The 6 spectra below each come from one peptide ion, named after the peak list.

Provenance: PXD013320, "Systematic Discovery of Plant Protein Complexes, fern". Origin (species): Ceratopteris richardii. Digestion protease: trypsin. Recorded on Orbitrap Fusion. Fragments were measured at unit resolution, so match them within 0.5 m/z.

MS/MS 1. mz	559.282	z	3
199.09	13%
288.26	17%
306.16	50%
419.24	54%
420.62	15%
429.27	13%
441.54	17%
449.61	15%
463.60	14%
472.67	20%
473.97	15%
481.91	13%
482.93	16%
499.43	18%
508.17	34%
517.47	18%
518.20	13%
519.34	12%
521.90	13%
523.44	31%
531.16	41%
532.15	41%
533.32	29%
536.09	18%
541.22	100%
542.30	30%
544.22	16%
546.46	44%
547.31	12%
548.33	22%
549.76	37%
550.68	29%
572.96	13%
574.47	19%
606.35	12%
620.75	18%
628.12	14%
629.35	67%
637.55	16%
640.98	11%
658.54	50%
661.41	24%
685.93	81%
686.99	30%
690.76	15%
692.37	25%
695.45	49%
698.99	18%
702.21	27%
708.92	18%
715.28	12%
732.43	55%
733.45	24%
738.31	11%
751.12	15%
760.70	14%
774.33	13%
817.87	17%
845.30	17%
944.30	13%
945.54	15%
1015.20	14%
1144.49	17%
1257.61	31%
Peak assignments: 306.16 is y2; 419.24 is y3; 472.67 is b10^2; 499.43 is b11-H2O^2; 508.17 is b11^2; 518.20 is a6; 532.15 is y4; 572.96 is b12^2; 629.35 is b13^2; 658.54 is y12^2; 661.41 is y5; 685.93 is b14^2; 702.21 is y13^2; 732.43 is y6; 733.45 is y6 13C; 774.33 is b8; 845.30 is b9; 944.30 is b10; 1144.49 is b12; 1257.61 is b13
Peptide: ASDSANLDAVAELLMR, probability 99%
Backbone bonds with an ion: 9 of 15
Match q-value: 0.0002
Organism: Ceratopteris richardii

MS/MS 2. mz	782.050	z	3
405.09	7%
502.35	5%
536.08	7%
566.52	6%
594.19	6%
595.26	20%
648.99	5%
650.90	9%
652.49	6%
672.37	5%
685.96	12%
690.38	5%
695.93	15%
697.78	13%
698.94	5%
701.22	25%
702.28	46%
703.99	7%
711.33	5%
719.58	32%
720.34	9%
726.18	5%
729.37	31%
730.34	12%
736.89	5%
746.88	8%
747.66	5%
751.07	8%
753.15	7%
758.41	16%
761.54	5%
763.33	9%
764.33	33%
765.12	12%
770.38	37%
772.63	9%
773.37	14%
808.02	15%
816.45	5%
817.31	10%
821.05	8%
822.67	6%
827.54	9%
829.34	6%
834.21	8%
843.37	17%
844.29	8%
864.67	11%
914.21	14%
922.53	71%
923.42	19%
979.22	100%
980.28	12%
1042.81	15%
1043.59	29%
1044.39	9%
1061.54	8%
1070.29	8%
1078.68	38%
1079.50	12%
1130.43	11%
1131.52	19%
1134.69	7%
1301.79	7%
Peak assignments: 650.90 is b13^2; 695.93 is y19^3; 702.28 is y13^2; 719.58 is y20^3; 753.15 is y21^3; 758.41 is y14^2 or b15^2; 808.02 is y15^2; 922.53 is y17^2; 979.22 is y18^2; 1078.68 is y20^2
Peptide: STAQLDNVLAETGSQEGKPENR, probability 90%
Backbone bonds with an ion: 8 of 21
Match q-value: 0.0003
Organism: Ceratopteris richardii

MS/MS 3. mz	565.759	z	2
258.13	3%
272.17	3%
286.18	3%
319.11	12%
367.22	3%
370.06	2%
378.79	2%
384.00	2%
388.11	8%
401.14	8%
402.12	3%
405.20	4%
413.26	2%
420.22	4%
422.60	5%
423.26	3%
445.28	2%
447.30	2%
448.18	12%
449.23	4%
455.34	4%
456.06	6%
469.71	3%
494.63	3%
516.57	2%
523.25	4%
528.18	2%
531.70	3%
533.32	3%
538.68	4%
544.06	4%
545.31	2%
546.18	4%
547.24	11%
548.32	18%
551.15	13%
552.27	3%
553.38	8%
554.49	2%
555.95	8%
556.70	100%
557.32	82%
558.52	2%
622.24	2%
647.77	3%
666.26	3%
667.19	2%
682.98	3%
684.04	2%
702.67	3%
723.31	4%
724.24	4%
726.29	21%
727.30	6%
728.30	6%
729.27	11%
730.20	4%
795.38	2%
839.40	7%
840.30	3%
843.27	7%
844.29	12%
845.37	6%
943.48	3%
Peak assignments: 319.11 is y3; 388.11 is b3-NH3; 405.20 is b3; 448.18 is y4; 449.23 is y4 13C; 546.18 is y5-NH3; 551.15 is b4-NH3; 552.27 is b4-NH3 13C; 556.70 is parent-H2O^2; 666.26 is b5-NH3; 726.29 is y6; 727.30 is y6 13C; 795.38 is b6-NH3; 839.40 is y7; 840.30 is y7 13C
Peptide: QYLYDESGR, probability 98%
Backbone bonds with an ion: 4 of 8
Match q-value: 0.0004
Organism: Ceratopteris richardii

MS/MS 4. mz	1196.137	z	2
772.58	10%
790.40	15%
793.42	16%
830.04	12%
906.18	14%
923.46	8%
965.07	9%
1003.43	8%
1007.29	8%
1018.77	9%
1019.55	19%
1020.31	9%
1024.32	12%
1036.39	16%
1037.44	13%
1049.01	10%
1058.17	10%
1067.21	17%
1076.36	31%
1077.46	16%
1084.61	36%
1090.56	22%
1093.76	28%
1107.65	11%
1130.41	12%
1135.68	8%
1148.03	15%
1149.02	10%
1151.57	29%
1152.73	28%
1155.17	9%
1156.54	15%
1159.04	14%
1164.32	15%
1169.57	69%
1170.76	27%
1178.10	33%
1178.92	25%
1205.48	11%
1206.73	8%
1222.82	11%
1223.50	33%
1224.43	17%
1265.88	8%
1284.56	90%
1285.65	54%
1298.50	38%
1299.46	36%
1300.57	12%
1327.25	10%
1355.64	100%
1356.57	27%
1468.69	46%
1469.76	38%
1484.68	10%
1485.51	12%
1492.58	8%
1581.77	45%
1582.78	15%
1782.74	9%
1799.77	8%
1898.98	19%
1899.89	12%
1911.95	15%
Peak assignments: 923.46 is b9; 1019.55 is b10-NH3; 1036.39 is b10; 1037.44 is b10 13C; 1090.56 is b11-NH3; 1107.65 is b11; 1151.57 is y11-H2O; 1169.57 is y11; 1170.76 is y11 13C; 1205.48 is b12-NH3; 1284.56 is y12; 1285.65 is y12 13C; 1355.64 is y13; 1356.57 is y13 13C; 1468.69 is y14; 1469.76 is y14 13C; 1581.77 is y15; 1582.78 is y15 13C; 1898.98 is b19-NH3; 1899.89 is b19-NH3 13C
Peptide: NGPVLDDVLLADPEIAVAIAEEK, probability 90%
Backbone bonds with an ion: 5 of 22
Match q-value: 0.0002
Organism: Ceratopteris richardii

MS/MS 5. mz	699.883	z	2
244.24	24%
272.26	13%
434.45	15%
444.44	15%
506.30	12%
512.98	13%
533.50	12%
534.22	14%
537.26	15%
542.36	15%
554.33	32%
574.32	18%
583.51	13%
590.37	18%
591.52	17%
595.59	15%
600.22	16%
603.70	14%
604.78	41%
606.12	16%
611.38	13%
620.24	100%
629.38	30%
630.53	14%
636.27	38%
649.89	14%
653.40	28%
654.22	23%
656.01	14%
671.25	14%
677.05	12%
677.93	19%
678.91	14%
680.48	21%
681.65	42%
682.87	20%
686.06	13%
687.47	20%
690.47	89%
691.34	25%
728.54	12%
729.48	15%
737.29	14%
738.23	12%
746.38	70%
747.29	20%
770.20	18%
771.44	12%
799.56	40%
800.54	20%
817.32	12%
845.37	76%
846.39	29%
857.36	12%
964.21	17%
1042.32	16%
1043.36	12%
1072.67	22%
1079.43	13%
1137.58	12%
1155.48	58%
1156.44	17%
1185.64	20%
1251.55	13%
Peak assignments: 244.24 is y2; 542.36 is y6; 600.22 is b6; 611.38 is y7-H2O; 629.38 is y7; 630.53 is y7 13C; 653.40 is b7-H2O; 671.25 is b7; 690.47 is parent-H2O^2; 728.54 is y8; 799.56 is y9; 800.54 is y9 13C; 857.36 is b9; 1137.58 is b13-H2O; 1155.48 is b13; 1156.44 is b13 13C
Peptide: SIDANVAVSGGAIPK, probability 99%
Backbone bonds with an ion: 5 of 14
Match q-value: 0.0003
Organism: Ceratopteris richardii

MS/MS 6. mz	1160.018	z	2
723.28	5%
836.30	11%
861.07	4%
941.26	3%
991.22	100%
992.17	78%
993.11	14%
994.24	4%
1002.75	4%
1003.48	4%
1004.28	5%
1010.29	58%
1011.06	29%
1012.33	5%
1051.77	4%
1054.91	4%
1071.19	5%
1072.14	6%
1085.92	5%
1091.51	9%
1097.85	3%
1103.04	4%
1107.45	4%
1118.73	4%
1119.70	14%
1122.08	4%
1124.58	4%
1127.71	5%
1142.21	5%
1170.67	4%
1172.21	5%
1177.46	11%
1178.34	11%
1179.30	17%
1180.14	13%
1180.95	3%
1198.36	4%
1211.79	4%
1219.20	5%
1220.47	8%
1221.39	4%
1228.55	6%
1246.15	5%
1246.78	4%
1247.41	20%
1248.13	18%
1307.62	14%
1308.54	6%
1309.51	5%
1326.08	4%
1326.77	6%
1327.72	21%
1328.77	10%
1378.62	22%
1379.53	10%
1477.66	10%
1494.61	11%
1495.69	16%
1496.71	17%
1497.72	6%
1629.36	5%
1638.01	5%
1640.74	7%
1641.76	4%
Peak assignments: 723.28 is y6; 836.30 is y7; 941.26 is b8; 1012.33 is b9; 1091.51 is y10; 1220.47 is y11; 1221.39 is y11 13C; 1228.55 is b11; 1307.62 is y12; 1308.54 is y12 13C; 1378.62 is y13; 1379.53 is y13 13C; 1477.66 is y14; 1640.74 is y15; 1641.76 is y15 13C
Peptide: TSDDM[Oxidation]LYVASEVGVLNMDESK, probability 90%
Backbone bonds with an ion: 8 of 20
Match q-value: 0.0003
Organism: Ceratopteris richardii